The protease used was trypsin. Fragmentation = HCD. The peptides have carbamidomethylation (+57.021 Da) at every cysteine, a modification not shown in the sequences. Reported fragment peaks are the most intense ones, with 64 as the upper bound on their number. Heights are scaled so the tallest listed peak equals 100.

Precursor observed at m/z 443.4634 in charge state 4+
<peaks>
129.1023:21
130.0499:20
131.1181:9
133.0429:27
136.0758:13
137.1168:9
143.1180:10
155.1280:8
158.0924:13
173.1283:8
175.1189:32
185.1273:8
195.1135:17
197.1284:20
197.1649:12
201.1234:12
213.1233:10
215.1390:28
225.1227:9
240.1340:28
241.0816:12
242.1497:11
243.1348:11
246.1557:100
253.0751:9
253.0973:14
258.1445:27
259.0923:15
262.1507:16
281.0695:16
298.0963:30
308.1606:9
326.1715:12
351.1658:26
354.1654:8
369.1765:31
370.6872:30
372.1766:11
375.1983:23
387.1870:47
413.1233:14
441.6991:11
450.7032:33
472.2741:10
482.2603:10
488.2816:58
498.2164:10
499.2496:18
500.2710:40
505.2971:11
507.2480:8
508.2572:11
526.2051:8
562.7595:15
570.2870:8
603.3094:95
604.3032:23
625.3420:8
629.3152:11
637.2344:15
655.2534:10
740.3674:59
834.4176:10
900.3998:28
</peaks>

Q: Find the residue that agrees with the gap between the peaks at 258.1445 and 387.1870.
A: The residue mass of glutamate (E) is 129.0426, which matches the gap of 129.0425.

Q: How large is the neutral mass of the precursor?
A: Neutral mass: 1769.824 Da; formula: (m/z − 1.00728) × 4.

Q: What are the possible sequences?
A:
#1 KQ[+0.9840]ELEEICHDLEAR - near certain

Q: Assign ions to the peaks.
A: immonium C(cam) (133.0429) | y1-NH3 (158.0924) | y1 (175.1189) | int. EL-CO (215.1390) | int. EL-H2O (225.1227) | b2-H2O (240.1340) | int. Q[+0.9840]E-H2O (241.0816) | int. EL (243.1348) | y2 (246.1557) | b2 (258.1445) | int. Q[+0.9840]E (259.0923) | int. CH (298.0963) | int. Q[+0.9840]EL-H2O (354.1654) | b3-H2O (369.1765) | y6²⁺ (370.6872) | int. Q[+0.9840]EL (372.1766) | y3 (375.1983) | b3 (387.1870) | int. CHD (413.1233) | y7-H2O²⁺ (441.6991) | y7²⁺ (450.7032) | a4 (472.2741) | b4-H2O (482.2603) | y4 (488.2816) | b4 (500.2710) | y8²⁺ (507.2480) | int. ICHD (526.2051) | y9-H2O²⁺ (562.7595) | y5 (603.3094) | b5 (629.3152) | y6 (740.3674) | y7 (900.3998)

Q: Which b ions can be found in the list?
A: b2, b3, b4 and b5.

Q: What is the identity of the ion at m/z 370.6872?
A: The m/z 370.6872 peak is y6²⁺, meaning the last 6 residues (HDLEAR), charge 2+.

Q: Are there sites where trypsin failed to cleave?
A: Yes; the enzyme missed 1, after K1.

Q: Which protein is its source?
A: Myosin-9 (MYH9, P35579), residues 910 to 923.